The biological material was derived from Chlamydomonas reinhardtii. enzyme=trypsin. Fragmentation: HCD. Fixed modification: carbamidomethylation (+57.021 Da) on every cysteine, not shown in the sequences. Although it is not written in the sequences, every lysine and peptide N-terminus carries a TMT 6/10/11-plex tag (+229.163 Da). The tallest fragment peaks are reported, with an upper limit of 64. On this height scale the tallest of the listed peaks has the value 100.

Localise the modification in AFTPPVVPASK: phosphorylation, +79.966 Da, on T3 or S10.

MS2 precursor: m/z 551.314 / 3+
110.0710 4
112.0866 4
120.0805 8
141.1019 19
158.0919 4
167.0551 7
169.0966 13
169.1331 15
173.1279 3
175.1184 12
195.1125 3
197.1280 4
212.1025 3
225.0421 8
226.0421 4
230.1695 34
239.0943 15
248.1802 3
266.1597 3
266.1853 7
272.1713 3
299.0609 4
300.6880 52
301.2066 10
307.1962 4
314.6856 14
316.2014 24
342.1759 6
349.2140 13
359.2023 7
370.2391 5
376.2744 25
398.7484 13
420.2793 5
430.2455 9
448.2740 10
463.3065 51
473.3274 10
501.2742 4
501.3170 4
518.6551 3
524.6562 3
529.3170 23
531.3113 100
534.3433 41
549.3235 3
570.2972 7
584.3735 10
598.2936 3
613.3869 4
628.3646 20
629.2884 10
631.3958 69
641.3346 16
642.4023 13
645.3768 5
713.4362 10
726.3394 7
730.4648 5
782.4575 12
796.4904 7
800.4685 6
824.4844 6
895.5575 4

Localized to T3: AFT(ph)PPVVPASK. Placement on T3 fits y2 at 463.3065, y3 at 534.3433 and y4 at 631.3958; placement on S10 does not.

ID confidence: almost certain
Fragment annotation: {"120.0805": "imm. F", "141.1019": "internal PA-CO", "169.0966": "internal PA", "169.1331": "internal PV-CO", "195.1125": "internal PP", "197.1280": "internal PV", "230.1695": "intact tag", "301.2066": "b1", "307.1962": "y4-H2O 2+", "316.2014": "y4 2+", "376.2744": "y1", "420.2793": "a2", "448.2740": "b2", "463.3065": "y2", "518.6551": "parent-H3PO4 3+", "531.3113": "b3-H3PO4", "534.3433": "y3", "613.3869": "y4-H2O", "628.3646": "b4-H3PO4", "629.2884": "b3", "631.3958": "y4", "713.4362": "y5-NH3", "726.3394": "b4", "730.4648": "y5", "824.4844": "b6-H3PO4"}